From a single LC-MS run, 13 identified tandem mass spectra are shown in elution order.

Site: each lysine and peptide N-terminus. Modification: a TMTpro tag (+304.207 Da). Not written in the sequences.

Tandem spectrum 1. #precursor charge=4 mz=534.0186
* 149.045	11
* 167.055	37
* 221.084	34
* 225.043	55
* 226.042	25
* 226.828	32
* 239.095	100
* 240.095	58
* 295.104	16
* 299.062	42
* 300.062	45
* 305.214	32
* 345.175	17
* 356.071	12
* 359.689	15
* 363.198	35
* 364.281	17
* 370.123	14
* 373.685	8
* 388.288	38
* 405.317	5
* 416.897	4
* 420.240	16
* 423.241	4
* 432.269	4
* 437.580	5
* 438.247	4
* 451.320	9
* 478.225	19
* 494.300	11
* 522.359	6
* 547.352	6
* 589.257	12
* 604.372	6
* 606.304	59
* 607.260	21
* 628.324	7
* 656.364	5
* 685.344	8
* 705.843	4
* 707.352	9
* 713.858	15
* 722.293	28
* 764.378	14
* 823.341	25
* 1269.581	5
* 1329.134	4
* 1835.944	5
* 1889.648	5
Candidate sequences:
#1 DDATGNKTDEDSTR	near certain, 99%
Monoisotopic mass: 2132.0479 Da
Mass error: -1.2 ppm
Bond coverage: 9 of 13
Order not fixed by the main ion series: D2-A3, D9-E10, S12-R14
Peak identities: b3 606.304; y3 363.198; cleaved tag 305.214; y6 722.293; y7 823.341; y4 478.225; b1 420.240; y10^2 713.858; b5 764.378; y5-H2O 589.257; b4 707.352; y9^2 685.344; y8^2 628.324; internal GNK 604.372

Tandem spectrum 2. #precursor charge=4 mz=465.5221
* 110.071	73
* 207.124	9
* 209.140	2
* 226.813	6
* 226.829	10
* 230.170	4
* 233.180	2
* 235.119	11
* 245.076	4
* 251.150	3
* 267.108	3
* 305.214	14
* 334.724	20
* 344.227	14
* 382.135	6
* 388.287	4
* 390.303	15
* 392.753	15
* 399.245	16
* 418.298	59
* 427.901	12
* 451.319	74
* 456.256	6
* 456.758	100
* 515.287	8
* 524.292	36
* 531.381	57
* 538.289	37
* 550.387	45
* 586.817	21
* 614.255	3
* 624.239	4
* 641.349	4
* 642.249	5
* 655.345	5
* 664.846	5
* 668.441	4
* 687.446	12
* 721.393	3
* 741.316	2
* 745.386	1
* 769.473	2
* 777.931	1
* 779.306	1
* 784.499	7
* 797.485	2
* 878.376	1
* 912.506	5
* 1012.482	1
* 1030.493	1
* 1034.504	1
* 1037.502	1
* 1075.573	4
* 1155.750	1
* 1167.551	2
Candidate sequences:
#1 ILHEDYPHVK	near certain, 99%
Monoisotopic mass: 1858.0598 Da
Mass error: -0.3 ppm
Bond coverage: 9 of 9
Order not fixed by the main ion series: none
Peak identities: b5^2 456.758; y1 451.319; imm. H 110.071; b1 418.298; b2 531.381; y2 550.387; b6^2 538.289; b7^2 586.817; b3^2 334.724; b4^2 399.245; a1 390.303; y4^2 392.753; y3^2 344.227; cleaved tag 305.214; y3 687.446; internal PH 235.119; internal PH-CO 207.124; y4 784.499; internal HED 382.135; b5 912.506; y8^2 664.846; b8^2 655.345; b6 1075.573; b3 668.441; internal ED 245.076; internal LH 251.150; internal HE 267.108; y9^2 721.393; b4 797.485

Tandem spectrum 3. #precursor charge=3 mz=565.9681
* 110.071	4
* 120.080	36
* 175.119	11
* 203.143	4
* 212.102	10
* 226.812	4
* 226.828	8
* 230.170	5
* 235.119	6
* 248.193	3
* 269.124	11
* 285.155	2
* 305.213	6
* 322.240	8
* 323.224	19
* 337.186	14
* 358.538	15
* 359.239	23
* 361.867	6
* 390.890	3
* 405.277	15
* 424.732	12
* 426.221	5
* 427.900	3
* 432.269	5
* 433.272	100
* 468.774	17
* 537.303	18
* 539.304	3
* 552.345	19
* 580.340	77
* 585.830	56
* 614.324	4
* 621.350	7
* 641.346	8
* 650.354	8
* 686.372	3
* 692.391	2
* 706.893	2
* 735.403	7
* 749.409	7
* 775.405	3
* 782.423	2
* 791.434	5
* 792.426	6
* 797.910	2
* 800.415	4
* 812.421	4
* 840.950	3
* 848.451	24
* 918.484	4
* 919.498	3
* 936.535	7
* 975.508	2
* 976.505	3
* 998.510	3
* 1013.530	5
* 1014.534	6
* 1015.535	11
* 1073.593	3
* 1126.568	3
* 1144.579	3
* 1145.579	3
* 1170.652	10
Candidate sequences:
#1 TSAGAGFNFIHNR	very likely, 90%
Monoisotopic mass: 1694.8813 Da
Mass error: +0.7 ppm
Bond coverage: 8 of 12
Order not fixed by the main ion series: T1-G4, H11-N12
Peak identities: imm. F 120.080; precursor^2 848.451; y1 175.119; b6 749.409; b4 621.350; cleaved tag 305.213; y3 426.221; imm. H 110.071; y6 800.415; y4 539.304; y5 686.372; b5 692.391

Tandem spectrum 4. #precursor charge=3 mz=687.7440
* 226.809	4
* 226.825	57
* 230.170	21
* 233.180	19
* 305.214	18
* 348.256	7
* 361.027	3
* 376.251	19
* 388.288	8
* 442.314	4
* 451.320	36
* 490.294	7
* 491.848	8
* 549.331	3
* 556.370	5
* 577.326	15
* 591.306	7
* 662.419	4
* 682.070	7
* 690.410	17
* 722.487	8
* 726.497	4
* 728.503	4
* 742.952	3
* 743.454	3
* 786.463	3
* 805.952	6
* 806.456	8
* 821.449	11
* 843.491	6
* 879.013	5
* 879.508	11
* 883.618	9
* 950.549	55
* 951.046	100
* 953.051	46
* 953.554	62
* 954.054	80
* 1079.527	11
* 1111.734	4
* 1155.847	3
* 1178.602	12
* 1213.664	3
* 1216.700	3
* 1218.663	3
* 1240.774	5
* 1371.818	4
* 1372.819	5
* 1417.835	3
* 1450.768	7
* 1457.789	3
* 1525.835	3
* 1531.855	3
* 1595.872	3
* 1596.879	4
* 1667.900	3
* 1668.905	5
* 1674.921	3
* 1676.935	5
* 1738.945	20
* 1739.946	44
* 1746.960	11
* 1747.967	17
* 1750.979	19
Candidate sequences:
#1 ANSLMEEVKK	near certain, 99%
Monoisotopic mass: 2060.2121 Da
Mass error: -1.0 ppm
Bond coverage: 9 of 9
Order not fixed by the main ion series: none
Peak identities: y1 451.320; b1 376.251; cleaved tag 305.214; b4 690.410; b3 577.326; b8 1178.602; b7 1079.527; b5 821.449; y2 883.618; b9^2 M+1 806.456; y3^2 491.848; b2 490.294; a1 348.256; precursor-NH3^3 682.070; y9^2 843.491; b9^2 805.952; y4^2 556.370; y5 1240.774; y6 M+1 1372.819; y6 1371.818; y4 1111.734; a4 662.419; y2^2 442.314; y7^2 M+1 743.454; y7^2 742.952; y8^2 786.463; a3 549.331

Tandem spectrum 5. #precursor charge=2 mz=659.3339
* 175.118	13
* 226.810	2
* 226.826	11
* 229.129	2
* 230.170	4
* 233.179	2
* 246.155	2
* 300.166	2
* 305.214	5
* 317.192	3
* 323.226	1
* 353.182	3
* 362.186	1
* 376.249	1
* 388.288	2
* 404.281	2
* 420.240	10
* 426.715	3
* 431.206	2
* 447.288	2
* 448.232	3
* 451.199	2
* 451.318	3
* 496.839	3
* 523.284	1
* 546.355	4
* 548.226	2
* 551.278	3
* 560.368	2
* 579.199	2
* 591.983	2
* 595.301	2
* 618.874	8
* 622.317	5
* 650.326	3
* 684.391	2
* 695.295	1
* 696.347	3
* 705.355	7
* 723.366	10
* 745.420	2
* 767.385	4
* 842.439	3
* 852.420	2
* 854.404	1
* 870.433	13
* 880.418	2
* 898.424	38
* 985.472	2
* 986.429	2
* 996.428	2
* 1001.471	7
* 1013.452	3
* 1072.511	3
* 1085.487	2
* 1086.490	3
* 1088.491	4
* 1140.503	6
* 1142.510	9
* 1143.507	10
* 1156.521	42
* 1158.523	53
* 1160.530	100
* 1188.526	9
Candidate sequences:
#1 DMATFMAAR	near certain, 99%
Monoisotopic mass: 1316.6542 Da
Mass error: -0.7 ppm
Bond coverage: 8 of 8
Order not fixed by the main ion series: none
Peak identities: y8 898.424; b5 870.433; y1 175.118; b1 420.240; b4 723.366; b6 1001.471; b4-H2O 705.355; b3 622.317; cleaved tag 305.214; y7 767.385; precursor-H2O^2 650.326; b7 1072.511; a5 842.439; y3 317.192; b2 551.278; y4 448.232; y6 696.347; y3-NH3 300.166; internal MATF 451.199; b5-H2O 852.420; y4-NH3 431.206; y5 595.301; y2-NH3 229.129; y2 246.155; y8-H2O 880.418; a2 523.284

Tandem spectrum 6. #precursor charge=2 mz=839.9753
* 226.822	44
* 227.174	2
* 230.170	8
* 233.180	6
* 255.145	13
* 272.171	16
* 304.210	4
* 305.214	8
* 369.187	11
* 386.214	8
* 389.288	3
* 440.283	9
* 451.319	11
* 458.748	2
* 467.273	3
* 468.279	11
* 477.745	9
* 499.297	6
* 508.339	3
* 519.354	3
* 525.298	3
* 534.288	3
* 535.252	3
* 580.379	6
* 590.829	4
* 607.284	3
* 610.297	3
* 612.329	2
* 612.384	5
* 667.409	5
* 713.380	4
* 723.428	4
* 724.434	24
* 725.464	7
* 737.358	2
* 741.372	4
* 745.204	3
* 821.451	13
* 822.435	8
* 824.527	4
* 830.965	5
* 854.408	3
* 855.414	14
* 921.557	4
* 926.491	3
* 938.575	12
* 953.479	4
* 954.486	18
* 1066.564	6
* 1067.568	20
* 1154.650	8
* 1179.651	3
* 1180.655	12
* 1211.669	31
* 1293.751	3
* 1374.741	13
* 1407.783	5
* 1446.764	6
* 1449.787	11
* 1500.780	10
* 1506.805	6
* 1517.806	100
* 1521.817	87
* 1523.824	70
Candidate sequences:
#1 YGSENVLILNPR	near certain, 99%
Monoisotopic mass: 1677.9375 Da
Mass error: -0.8 ppm
Bond coverage: 10 of 11
Order not fixed by the main ion series: P11-R12
Peak identities: y11 1211.669; b7 1067.568; b6 954.486; y2 272.171; b5 855.414; y2-NH3 255.145; y8 938.575; b8 1180.655; y3-NH3 369.187; b1 468.279; a1 440.283; y10 1154.650; y3 386.214; cleaved tag 305.214; y6 725.464; y4 499.297; precursor-H2O^2 830.965; y5 612.384; b10 1407.783; a4 713.380; y7 824.527; y8-NH3 921.557; b4 741.372; b2 525.298; a6 926.491; b3 612.329

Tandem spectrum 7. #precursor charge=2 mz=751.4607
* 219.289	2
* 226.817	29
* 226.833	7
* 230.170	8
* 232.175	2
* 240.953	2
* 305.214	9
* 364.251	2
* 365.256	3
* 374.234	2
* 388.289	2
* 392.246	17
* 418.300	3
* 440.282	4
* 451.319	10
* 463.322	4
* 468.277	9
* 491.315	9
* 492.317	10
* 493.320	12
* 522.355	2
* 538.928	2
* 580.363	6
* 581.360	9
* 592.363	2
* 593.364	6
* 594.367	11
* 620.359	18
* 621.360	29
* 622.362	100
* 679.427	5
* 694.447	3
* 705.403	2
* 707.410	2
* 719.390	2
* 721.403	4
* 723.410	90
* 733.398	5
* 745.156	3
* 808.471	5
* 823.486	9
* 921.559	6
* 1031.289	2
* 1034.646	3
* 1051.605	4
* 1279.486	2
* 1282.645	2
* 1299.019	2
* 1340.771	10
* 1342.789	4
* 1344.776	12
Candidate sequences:
#1 YILEVEK	very likely, 90%
Monoisotopic mass: 1500.9049 Da
Mass error: +1.3 ppm
Bond coverage: 6 of 6
Order not fixed by the main ion series: none
Peak identities: y1 451.319; cleaved tag 305.214; b2 581.360; b1 468.277; b4 823.486; y5 921.559; y2 580.363; y3 679.427; y4 808.471; b6 1051.605; a1 440.282; b3 694.447; y6 1034.646

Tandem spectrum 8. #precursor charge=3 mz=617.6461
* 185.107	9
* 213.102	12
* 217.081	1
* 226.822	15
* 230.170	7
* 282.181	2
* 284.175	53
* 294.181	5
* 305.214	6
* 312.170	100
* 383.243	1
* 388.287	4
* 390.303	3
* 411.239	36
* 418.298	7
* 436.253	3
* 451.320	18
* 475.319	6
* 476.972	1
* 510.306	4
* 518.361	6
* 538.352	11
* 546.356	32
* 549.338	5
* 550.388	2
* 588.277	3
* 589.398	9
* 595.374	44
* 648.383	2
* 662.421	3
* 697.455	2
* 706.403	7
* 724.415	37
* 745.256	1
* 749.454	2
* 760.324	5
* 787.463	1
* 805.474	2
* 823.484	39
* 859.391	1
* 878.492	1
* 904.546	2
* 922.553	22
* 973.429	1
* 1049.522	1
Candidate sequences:
#1 MLLSENVGDYSYR	very likely, 90%
Monoisotopic mass: 1849.9205 Da
Mass error: -2.2 ppm
Bond coverage: 8 of 12
Order not fixed by the main ion series: G8-D9, Y10-R13
Peak identities: cleaved tag 305.214; y6 760.324; b2 549.338; b3 662.421; y4 588.277; b1 436.253; b4 749.454; b5 878.492; y8 973.429; y7 859.391

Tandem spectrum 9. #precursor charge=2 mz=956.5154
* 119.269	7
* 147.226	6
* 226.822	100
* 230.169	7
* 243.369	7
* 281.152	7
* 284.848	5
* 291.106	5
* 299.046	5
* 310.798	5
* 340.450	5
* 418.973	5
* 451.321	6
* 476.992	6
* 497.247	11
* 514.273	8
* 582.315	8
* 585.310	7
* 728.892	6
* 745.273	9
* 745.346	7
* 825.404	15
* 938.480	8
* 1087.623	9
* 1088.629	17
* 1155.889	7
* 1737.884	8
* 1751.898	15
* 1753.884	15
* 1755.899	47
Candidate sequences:
#1 GYGAGDLILYAPQNR	very likely, 90%
Monoisotopic mass: 1911.0175 Da
Mass error: -0.7 ppm
Bond coverage: 6 of 14
Order not fixed by the main ion series: G1-G3, A4-D6, I8-Y10, P12-N14
Peak identities: b6 825.404; y4-NH3 497.247; y9 1087.623; y4 514.273; b7 938.480; b3 582.315; b14 1737.884; y5 585.310

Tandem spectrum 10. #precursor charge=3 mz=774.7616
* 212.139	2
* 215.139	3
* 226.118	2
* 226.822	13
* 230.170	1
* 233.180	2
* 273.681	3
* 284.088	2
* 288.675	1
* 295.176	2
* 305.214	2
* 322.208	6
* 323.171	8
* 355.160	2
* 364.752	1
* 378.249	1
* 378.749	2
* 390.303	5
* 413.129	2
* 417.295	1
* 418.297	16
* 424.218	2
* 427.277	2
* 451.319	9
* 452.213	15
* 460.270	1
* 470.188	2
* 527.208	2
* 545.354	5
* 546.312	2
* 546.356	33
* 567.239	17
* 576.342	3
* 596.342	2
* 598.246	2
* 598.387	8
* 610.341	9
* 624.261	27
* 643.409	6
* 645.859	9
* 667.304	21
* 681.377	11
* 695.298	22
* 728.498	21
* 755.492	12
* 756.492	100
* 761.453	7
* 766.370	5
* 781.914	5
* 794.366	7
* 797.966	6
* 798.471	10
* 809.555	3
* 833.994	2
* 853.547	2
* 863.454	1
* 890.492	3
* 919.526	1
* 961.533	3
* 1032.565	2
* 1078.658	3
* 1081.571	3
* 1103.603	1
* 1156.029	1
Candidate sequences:
#1 RDPVFATQAAAEYFK	very likely, 90%
Monoisotopic mass: 2321.2665 Da
Mass error: -1.5 ppm
Bond coverage: 10 of 14
Order not fixed by the main ion series: R1-D2, P3-F5, A6-T7
Peak identities: b10^2 681.377; b9^2 645.859; y1 451.319; b8^2 610.341; y2 598.387; y3 761.453; y5 961.533; b2 576.342; y4 890.492; cleaved tag 305.214; y6 1032.565; b7^2 546.312; b5^2 460.270; b2^2 288.675; b5 919.526; y7 1103.603

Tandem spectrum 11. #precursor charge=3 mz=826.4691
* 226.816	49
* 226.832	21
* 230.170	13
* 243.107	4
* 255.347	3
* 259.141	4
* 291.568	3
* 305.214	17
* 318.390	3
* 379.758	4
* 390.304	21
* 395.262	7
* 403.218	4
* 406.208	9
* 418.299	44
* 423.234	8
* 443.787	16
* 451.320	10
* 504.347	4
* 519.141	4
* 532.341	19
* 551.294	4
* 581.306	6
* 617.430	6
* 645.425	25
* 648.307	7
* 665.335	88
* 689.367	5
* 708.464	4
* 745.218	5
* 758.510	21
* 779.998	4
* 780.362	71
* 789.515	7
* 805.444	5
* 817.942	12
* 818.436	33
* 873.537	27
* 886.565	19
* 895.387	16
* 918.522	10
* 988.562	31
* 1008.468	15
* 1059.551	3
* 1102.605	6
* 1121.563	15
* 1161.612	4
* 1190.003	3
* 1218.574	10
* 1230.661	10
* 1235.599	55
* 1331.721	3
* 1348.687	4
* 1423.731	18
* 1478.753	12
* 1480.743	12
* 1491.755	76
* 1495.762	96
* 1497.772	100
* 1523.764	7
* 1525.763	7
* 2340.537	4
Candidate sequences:
#1 LQDGSIQDVAM[Oxidation]IPPQIK	very likely, 90%
Monoisotopic mass: 2476.3856 Da
Mass error: -0.1 ppm
Bond coverage: 9 of 16
Order not fixed by the main ion series: Q2-S5, Q7-D8, V9-A10, P14-I16
Peak identities: b1 418.299; a1 390.304; y5 886.565; cleaved tag 305.214; y5^2 443.787; b11 1478.753; y1 451.320; b6 918.522; y4^2 395.262; y4 789.515; b5 805.444; b8 1161.612; b10 1331.721
Probable co-eluting peptide: INLLDDNQFTR, 2+, precursor 826.95. Ions: y3 423.234; b2 532.341; y4 551.294; b3 645.425; y5 665.335; b4 758.510; y6 780.362; b5 873.537; y7 895.387; b6 988.562; y8 1008.468; b7 1102.605; y9 1121.563; b8 1230.661; y10 1235.599

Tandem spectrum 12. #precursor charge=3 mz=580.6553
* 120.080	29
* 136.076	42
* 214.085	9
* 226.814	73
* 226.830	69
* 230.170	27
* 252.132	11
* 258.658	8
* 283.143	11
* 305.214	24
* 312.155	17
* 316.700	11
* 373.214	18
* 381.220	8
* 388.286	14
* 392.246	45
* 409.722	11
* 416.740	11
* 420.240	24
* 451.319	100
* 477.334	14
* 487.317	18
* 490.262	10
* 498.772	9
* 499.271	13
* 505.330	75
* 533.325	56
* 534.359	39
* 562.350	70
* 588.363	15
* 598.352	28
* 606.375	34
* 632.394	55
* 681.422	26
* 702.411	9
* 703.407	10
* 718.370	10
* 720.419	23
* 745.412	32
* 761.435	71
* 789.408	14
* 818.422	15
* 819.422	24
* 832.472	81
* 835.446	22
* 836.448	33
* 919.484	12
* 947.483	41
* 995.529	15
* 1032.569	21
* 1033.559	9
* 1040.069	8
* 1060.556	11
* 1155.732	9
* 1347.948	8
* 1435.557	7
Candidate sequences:
#1 DIVEAYFM[Oxidation]K	near certain, 99%
Monoisotopic mass: 1738.9461 Da
Mass error: -1.2 ppm
Bond coverage: 8 of 8
Order not fixed by the main ion series: none
Peak identities: y1 451.319; b5 832.472; a2 505.330; b4 761.435; b2 533.325; b3 632.394; a1 392.246; imm. Y 136.076; y2-CH4SO 534.359; y3 745.412; imm. F 120.080; y2 598.352; y3-CH4SO 681.422; cleaved tag 305.214; b1 420.240; y3^2 373.214; b6 995.529; y5^2 490.262

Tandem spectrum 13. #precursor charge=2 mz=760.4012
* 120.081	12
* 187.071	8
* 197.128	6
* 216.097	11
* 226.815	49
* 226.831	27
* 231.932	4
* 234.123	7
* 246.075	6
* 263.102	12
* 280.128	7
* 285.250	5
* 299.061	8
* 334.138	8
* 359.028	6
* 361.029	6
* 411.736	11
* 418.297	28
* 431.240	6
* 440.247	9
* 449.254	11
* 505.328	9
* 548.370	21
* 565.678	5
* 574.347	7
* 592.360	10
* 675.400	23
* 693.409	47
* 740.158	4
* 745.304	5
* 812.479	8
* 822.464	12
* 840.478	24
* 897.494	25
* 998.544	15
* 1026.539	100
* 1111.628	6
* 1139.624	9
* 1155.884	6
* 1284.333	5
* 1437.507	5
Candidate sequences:
#1 ISSTFGEITNF	near certain, 99%
Monoisotopic mass: 1518.7891 Da
Mass error: -0.8 ppm
Bond coverage: 9 of 10
Order not fixed by the main ion series: N10-F11
Peak identities: b7 1026.539; b4 693.409; b1 418.297; b6 897.494; b5 840.478; b4-H2O 675.400; a7 998.544; imm. F 120.081; b5-H2O 822.464; y2-NH3 263.102; internal TN 216.097; b3 592.360; b2 505.328; b8 1139.624; internal FGE 334.138; internal GE 187.071; a5 812.479; y2 280.128; b3-H2O 574.347; a8 1111.628

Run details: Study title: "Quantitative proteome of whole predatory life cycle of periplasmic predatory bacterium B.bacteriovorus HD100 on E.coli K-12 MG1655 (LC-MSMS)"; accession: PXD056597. The analysed material came from Bdellovibrio bacteriovorus HD100. Experimental condition: strain: HD100 and K-12 MG1655; material: cell pellet; genotype: wild type; medium: Ca/HEPES buffer. Protease: trypsin. Instrument for these spectra: Orbitrap Fusion Lumos.